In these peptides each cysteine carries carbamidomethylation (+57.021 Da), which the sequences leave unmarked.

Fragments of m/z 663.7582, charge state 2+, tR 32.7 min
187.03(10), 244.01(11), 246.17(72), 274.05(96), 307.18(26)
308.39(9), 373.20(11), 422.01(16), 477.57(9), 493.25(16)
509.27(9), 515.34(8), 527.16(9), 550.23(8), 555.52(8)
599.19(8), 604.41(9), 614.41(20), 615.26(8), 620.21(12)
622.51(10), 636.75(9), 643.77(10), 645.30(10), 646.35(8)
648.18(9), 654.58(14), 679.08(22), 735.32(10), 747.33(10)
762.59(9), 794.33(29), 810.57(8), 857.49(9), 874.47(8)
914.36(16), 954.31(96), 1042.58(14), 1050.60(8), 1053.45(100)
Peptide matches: {"SWVCDGEADCK": "confident, 99%"}
PTMs: only the fixed ones; Formula: C53H79N15O21S2; Explained intensity: 63%; Cleavages seen: 6 of 10; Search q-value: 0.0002; Source protein: Low-density lipoprotein receptor (Ldlr, P35951); Protein's organism: Mus musculus; Measured neutral mass: 1325.502 Da
Explained peaks:
mz,ion
246.17,a2
274.05,b2
307.18,y2
373.20,b3
493.25,y4
515.34,b4-H2O
527.16,y9++
620.21,y10++ or a5
648.18,b5
654.58,prec-H2O++
794.33,y7
954.31,y8
1053.45,y9

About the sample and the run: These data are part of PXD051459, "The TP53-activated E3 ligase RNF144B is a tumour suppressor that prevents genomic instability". Organism: Mus musculus. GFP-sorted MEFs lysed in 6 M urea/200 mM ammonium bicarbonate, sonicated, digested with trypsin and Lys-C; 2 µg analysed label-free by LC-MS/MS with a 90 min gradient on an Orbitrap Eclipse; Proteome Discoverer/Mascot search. Sample conditions: material: oncogene-expressing (E1A, HRas G12V) mouse embryonic fibroblasts; genotype: control shRNA (Renilla); medium: DMEM with 10% FBS. Proteins were cut into peptides with trypsin. Acquisition details: instrument Orbitrap Eclipse, fragmentation HCD. Fragments were measured at unit resolution, so match them within 0.5 m/z.